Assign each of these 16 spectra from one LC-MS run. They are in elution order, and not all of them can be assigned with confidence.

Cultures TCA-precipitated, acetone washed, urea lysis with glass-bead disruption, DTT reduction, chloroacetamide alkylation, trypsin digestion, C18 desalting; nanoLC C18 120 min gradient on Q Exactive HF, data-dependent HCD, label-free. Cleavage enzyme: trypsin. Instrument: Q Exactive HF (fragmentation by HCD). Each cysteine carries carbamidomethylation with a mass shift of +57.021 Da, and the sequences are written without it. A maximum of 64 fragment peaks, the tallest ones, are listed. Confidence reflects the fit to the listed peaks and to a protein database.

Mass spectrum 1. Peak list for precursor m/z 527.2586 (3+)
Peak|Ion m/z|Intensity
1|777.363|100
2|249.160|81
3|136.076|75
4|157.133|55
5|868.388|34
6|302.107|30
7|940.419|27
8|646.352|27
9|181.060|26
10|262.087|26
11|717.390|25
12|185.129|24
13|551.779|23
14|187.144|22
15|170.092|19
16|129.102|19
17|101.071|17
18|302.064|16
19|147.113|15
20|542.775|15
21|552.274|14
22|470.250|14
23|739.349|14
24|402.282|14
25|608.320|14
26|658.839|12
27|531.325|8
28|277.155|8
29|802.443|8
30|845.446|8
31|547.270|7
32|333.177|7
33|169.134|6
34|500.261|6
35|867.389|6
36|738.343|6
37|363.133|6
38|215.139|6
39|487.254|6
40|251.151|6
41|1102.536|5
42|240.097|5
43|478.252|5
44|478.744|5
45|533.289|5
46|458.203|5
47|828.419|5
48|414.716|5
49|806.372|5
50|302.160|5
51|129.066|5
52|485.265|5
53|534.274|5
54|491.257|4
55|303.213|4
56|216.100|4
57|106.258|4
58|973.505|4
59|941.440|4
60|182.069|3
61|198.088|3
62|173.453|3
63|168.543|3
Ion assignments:
101.071 → imm Q
129.102 → y1-H2O
147.113 → y1
198.088 → b2-CH4SO
262.087 → b2
303.213 → y2
363.133 → b3
402.282 → y3
414.716 → y7-NH3^2+
458.203 → b4-H2O
478.252 → y8-H2O^2+
478.744 → y8-NH3^2+
487.254 → y8^2+
531.325 → y4
542.775 → y9-H2O^2+
551.779 → y9^2+
608.320 → y10^2+
646.352 → y5
658.839 → y11^2+
717.390 → y6
828.419 → y7-NH3
845.446 → y7
973.505 → y8
Suggested sequence: NM[Oxidation]TIEQQADEVRK isolated at M+2
Reliability: 99%
Competing matches: nothing close
Formula: C63H108N20O25S | Explained intensity: 28% | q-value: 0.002

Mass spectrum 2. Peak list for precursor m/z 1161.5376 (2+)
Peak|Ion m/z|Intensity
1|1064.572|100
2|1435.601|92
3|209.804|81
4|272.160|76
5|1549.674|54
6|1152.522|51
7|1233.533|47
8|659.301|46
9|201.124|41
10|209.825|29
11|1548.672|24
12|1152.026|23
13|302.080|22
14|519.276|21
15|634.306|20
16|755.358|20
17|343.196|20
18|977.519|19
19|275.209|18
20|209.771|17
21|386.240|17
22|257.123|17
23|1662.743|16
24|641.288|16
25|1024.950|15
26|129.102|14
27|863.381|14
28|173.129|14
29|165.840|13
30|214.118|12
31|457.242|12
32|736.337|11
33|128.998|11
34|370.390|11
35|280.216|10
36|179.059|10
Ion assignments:
129.102 → y1-H2O
173.129 → a2
201.124 → b2
257.123 → int. QQ
272.160 → b3
275.209 → y2
343.196 → b4
386.240 → y3-H2O
457.242 → b5
519.276 → y4
634.306 → y5
641.288 → b7-H2O
659.301 → b7
755.358 → b8-NH3
863.381 → y7
1024.950 → y18^2+
1152.026 → precursor-NH3^2+
1152.522 → precursor-NH3^2+ iso1
1233.533 → y10
1435.601 → y12
1548.672 → y13
1549.674 → y13 iso1
Suggested sequence: SLAANSDIISDNQQNDDDEKK isolated at M+2
Reliability: 99%
Competing matches: nothing close
Formula: C92H150N28O42 | Explained intensity: 65% | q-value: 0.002

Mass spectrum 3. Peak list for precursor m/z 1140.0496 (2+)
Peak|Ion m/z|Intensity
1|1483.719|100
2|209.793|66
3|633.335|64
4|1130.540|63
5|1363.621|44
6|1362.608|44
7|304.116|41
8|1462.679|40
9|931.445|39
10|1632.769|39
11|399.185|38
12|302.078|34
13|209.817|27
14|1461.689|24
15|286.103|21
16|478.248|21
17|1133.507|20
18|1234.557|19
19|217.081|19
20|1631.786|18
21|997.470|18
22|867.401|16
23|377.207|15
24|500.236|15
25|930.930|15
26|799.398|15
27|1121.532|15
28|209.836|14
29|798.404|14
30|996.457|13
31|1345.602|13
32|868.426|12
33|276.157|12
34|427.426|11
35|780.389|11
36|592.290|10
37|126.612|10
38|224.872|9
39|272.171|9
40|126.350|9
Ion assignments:
217.081 → b2
276.157 → y2
286.103 → b3-H2O
304.116 → b3
377.207 → y3
399.185 → b4-H2O
478.248 → y4
500.236 → b5-H2O
592.290 → y5
780.389 → y7
798.404 → b8-H2O
799.398 → b8-NH3
867.401 → y8
996.457 → y9
997.470 → y9 iso1
1130.540 → precursor-NH3^2+
1133.507 → y10
1234.557 → y11
1345.602 → y12-NH3
1362.608 → y12
1363.621 → y12 iso1
1461.689 → y13
1631.786 → y15
Suggested sequence: SESITQGLVQTHESSTNTTEK isolated at M+2
Reliability: 95%
Competing matches: nothing close
Formula: C92H153N27O40 | Explained intensity: 51% | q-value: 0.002

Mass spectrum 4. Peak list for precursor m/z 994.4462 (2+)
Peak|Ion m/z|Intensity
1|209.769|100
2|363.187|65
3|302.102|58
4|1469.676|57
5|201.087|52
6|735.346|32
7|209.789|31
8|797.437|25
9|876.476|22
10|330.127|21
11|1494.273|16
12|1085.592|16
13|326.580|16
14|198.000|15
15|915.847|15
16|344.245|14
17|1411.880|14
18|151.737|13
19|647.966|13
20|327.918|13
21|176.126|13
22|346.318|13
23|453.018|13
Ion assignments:
201.087 → b2
330.127 → b3
363.187 → y3
735.346 → y13^2+
876.476 → y8
1469.676 → y13
Suggested sequence: AEETSPDM[Oxidation]YASVDLVTDK isolated at M+1
Reliability: 90%
Competing matches: nothing close
Formula: C83H131N19O35S | Explained intensity: 39% | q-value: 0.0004

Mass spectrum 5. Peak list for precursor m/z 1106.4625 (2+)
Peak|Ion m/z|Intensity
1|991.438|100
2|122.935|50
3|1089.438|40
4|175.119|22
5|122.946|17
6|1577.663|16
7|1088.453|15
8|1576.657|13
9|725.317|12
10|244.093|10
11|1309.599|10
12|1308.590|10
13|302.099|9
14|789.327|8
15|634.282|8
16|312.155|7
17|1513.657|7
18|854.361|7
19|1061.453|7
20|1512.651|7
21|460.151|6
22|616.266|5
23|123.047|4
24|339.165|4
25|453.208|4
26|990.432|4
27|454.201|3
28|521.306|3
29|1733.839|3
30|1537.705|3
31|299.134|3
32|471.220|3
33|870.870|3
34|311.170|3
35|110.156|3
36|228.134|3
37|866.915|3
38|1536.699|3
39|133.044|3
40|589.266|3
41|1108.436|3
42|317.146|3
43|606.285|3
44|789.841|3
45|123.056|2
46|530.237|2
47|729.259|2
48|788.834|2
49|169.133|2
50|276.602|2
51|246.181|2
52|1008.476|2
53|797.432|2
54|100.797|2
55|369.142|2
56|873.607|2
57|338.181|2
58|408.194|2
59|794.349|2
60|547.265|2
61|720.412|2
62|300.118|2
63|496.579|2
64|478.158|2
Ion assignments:
175.119 → y1
244.093 → b2
338.181 → y2
339.165 → b3-H2O
453.208 → b4-H2O
471.220 → b4
606.285 → a5
616.266 → b5-H2O
634.282 → b5
725.317 → y6
788.834 → y13^2+
854.361 → y7
1512.651 → y13-CH4SO
1513.657 → y13-CH4SO iso1
1576.657 → y13
1577.663 → y13 iso1
Suggested sequence: ENLNYPSDM[Oxidation]YLEGSDQYR isolated at M+2
Reliability: 80%
Competing matches: nothing close

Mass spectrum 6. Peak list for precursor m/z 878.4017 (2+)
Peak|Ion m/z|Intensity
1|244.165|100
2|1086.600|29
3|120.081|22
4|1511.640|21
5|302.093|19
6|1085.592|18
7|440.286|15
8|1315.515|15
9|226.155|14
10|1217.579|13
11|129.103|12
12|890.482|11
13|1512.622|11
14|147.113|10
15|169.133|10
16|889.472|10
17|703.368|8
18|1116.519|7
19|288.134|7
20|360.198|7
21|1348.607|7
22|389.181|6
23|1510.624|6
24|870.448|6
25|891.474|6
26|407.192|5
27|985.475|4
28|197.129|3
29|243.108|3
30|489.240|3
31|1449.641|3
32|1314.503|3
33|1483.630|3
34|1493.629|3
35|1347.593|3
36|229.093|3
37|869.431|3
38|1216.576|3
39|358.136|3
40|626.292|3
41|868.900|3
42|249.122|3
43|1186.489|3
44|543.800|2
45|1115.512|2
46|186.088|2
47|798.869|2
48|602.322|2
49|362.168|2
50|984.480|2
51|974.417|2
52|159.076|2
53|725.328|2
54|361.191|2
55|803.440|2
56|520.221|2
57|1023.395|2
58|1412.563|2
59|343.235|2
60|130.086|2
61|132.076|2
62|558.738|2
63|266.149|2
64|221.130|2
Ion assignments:
120.081 → imm F
129.103 → y1-H2O
130.086 → y1-NH3
147.113 → y1
159.076 → b2
169.133 → int. PV-CO
197.129 → int. PV
221.130 → int. TF-CO
226.155 → y2-H2O
244.165 → y2
249.122 → int. TF
288.134 → b3-H2O
343.235 → y3
389.181 → b4-H2O
407.192 → b4
440.286 → y4
520.221 → b5-H2O
868.900 → precursor-NH3^2+
984.480 → y8
1115.512 → y9
1116.519 → y9 iso1
1216.576 → y10
1217.579 → y10 iso1
1314.503 → b11
1315.515 → b11 iso1
1347.593 → y11
1348.607 → y11 iso1
1510.624 → b13
1511.640 → b13 iso1
Suggested sequence: GTFTMTMDHYEPVPK isolated at M+2
Reliability: 99%
Competing matches: nothing close
Formula: C78H116N18O24S2 | Explained intensity: 62% | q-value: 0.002

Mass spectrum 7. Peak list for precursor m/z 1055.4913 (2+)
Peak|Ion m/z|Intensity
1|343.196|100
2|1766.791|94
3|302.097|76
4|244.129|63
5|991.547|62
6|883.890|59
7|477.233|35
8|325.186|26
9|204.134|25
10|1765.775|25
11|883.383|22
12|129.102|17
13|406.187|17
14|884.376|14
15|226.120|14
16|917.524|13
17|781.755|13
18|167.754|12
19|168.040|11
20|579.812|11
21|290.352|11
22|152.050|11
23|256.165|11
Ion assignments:
129.102 → y1-H2O
204.134 → y2
226.120 → b2-H2O
244.129 → b2
325.186 → b3-H2O
343.196 → b3
406.187 → y4
477.233 → y5
883.383 → y17^2+
883.890 → y17^2+ iso1
1765.775 → y17
1766.791 → y17 iso1
Suggested sequence: DKVPSMSDEEASELLASDGK isolated at M+2
Reliability: 90%
Competing matches: nothing close
Formula: C86H142N22O37S | Explained intensity: 67% | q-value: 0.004

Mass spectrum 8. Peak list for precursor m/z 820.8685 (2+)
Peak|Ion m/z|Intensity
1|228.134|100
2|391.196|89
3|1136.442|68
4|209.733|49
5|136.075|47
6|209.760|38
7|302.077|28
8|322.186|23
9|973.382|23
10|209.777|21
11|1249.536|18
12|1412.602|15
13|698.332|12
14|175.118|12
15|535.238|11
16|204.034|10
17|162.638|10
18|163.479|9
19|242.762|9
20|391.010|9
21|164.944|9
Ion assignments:
136.075 → imm Y
175.118 → y1
228.134 → b2
391.196 → b3
698.332 → y6
973.382 → y8
1136.442 → y9
1249.536 → y10
1412.602 → y11
Suggested sequence: LNYIYCDTGAMYR isolated at M+1
Reliability: 99%
Competing matches: nothing close
Formula: C72H106N18O22S2 | Explained intensity: 63% | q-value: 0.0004

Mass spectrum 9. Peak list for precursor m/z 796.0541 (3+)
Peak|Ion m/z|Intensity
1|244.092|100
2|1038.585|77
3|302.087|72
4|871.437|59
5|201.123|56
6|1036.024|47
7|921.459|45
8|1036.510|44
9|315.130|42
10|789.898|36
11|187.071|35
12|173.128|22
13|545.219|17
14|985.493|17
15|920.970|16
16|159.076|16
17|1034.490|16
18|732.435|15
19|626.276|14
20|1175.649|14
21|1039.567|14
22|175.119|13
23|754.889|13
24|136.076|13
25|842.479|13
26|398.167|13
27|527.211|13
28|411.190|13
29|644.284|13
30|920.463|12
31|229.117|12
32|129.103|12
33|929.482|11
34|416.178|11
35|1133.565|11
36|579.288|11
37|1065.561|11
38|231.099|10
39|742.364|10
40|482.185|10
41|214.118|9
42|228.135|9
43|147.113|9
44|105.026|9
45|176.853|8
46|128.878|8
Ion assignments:
136.076 → imm Y
159.076 → a2
173.128 → int. LS-CO
175.119 → y1
187.071 → b2
201.123 → int. LS
229.117 → int. EV
231.099 → int. TE
244.092 → b3
315.130 → b4
398.167 → b5-H2O
416.178 → b5
527.211 → b6-H2O
545.219 → b6
626.276 → b7-H2O
644.284 → b7
789.898 → y15^2+
842.479 → y8
871.437 → y16^2+
920.970 → y17^2+
985.493 → y18^2+
1036.024 → y19^2+
1038.585 → y10
1175.649 → y11
Suggested sequence: DAGATEVYACATHPVLSGPAIER isolated at M+1
Reliability: 99%
Competing matches: nothing close
Formula: C102H161N29O35S | Explained intensity: 65% | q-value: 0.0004

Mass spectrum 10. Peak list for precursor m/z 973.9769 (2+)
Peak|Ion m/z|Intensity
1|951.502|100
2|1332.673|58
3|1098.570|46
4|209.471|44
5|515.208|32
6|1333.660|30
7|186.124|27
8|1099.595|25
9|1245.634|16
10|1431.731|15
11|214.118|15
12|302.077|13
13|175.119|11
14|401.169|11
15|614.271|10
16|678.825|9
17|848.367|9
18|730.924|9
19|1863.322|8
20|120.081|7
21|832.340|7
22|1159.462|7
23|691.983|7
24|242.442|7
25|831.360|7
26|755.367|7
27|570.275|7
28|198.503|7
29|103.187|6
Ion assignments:
120.081 → imm F
175.119 → y1
186.124 → a2
214.118 → b2
401.169 → int. VDGE
515.208 → b5
614.271 → b6
755.367 → y6
831.360 → b8-NH3
848.367 → b8
951.502 → y8
1098.570 → y9
1245.634 → y10
1332.673 → y11
1431.731 → y12
Suggested sequence: NVDGEVSFFPVSENIHR isolated at M+1
Reliability: 99%
Competing matches: nothing close
Formula: C86H128N24O28 | Explained intensity: 67% | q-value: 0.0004

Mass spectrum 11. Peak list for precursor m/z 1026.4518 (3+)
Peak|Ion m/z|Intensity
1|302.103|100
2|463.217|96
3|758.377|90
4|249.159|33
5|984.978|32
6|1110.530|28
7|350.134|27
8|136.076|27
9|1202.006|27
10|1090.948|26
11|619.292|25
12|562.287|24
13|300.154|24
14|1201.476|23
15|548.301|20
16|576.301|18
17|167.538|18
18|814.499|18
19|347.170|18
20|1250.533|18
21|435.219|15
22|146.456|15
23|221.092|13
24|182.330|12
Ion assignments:
136.076 → imm Y
221.092 → int. YG
249.159 → a2
300.154 → int. GEI
350.134 → int. YGE
435.219 → a4
463.217 → b4
576.301 → b5
758.377 → y8
1090.948 → y21^2+
1250.533 → y24^2+
Suggested sequence: IYGEIVGYGSTCDAFHM[Oxidation]TSPDPTGEGAAR isolated at M+2
Reliability: 60%
Competing matches: nothing close

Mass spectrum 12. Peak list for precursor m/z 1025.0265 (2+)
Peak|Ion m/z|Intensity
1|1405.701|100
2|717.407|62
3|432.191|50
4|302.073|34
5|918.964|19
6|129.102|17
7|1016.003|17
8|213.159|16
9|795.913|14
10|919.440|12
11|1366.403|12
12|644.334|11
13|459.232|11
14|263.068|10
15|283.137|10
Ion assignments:
213.159 → b2
432.191 → int. MN[Deamidated]GK
459.232 → b4
644.334 → b6
717.407 → y6
795.913 → y14^2+
918.964 → y16^2+
1016.003 → precursor-H2O^2+
1405.701 → y12
Suggested sequence: IVMN[Deamidated]GKPAEEYVPFANLR
Reliability: 60%
Competing matches: nothing close

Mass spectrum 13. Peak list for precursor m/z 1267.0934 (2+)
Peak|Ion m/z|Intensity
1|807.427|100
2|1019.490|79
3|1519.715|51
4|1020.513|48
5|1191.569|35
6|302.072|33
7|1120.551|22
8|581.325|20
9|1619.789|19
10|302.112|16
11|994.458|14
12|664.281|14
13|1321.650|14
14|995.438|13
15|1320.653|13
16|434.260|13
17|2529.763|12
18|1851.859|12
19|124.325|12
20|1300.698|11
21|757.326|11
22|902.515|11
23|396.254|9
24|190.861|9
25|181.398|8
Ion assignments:
434.260 → y4
581.325 → y5
664.281 → b7-NH3
807.427 → y7
994.458 → b10-H2O
995.438 → b10-NH3
1019.490 → y9
1120.551 → y10
1191.569 → y11
1519.715 → y14
Suggested sequence: GAGFSNFTMVAEQATPDPEFSTVK isolated at M+2
Reliability: 85%
Competing matches: nothing close
Formula: C112H167N27O38S | Explained intensity: 60% | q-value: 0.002

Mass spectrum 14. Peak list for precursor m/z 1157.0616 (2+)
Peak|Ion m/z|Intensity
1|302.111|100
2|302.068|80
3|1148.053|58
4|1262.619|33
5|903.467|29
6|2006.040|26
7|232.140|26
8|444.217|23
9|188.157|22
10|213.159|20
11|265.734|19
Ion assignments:
232.140 → y2
444.217 → y4
903.467 → y8
1148.053 → precursor-NH3^2+
1262.619 → y11
Suggested sequence: QWLENIHEPFDQFLAPDGR isolated at M+1
Reliability: 60%
Competing matches: nothing close

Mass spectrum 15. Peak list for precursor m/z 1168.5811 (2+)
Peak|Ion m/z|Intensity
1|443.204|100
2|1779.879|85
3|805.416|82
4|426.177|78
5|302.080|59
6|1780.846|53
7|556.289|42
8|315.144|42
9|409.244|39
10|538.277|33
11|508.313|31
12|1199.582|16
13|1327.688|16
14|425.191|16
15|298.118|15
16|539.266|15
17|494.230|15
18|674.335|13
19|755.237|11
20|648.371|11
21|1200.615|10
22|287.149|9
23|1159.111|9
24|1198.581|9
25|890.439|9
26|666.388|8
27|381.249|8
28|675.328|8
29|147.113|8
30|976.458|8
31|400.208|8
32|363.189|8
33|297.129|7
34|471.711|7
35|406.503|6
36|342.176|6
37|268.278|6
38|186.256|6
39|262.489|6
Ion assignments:
147.113 → y1
287.149 → a2
298.118 → b2-NH3
315.144 → b2
363.189 → y3
425.191 → b3-H2O
426.177 → b3-NH3
443.204 → b3
494.230 → y4
538.277 → b4-H2O
539.266 → b4-NH3
556.289 → b4
805.416 → y7
890.439 → y16^2+
1199.582 → b10-H2O
1779.879 → y16
Suggested sequence: QWQIPLSSNYAEIPTIMSEK isolated at M+1
Reliability: 90%
Competing matches: nothing close
Formula: C105H163N25O33S | Explained intensity: 62% | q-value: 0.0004

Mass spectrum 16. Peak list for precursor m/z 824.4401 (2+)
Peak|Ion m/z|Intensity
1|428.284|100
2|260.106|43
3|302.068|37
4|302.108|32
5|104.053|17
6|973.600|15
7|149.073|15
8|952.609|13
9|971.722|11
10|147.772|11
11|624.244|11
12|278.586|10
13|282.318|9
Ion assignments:
104.053 → imm M
260.106 → b2
428.284 → y4
973.600 → y9
Suggested sequence: MQNGGWAFTLIPALK isolated at M+1
Reliability: 60%
Competing matches: nothing close